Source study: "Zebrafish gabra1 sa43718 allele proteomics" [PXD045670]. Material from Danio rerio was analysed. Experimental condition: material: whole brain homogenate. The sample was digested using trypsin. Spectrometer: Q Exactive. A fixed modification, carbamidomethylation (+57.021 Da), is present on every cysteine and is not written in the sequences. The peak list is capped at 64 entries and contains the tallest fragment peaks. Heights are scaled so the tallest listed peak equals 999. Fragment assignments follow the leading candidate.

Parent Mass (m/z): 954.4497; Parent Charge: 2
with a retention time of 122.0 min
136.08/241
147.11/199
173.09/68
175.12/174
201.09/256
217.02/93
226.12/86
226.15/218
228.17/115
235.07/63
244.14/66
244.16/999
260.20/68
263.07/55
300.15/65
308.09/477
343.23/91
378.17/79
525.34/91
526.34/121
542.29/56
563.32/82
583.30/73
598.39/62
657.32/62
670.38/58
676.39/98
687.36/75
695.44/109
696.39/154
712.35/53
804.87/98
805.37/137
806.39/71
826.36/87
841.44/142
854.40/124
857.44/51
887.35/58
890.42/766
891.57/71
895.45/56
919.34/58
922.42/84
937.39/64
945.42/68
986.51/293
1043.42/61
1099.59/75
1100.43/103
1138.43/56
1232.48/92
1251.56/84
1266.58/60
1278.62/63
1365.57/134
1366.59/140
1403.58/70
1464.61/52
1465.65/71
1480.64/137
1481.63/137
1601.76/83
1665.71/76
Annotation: {"147.11": "y1", "244.16": "y2", "343.23": "y3", "563.32": "y5", "676.39": "y6", "1251.56": "y11", "1366.59": "y12", "1480.64": "y13", "804.87": "y14++", "854.40": "y15++", "201.09": "b2", "300.15": "b3", "542.29": "b5", "657.32": "b6", "887.35": "b8", "1232.48": "b11", "226.15": "y2-H2O", "1100.43": "b10-NH3", "173.09": "a2", "945.42": "precursor-H2O++", "136.08": "Imm-Y", "805.37": "y14++ isotope", "1481.63": "y13 isotope"}
Peptide call: AEVKNDDDETDLGYVPK
Match confidence: 0.99
PTMs: none; Monoisotopic mass: 1906.8796 Da; Precursor error: +2.7 ppm; Bond coverage: 11 of 16; Species: Danio rerio; Neutral mass: 1906.885 Da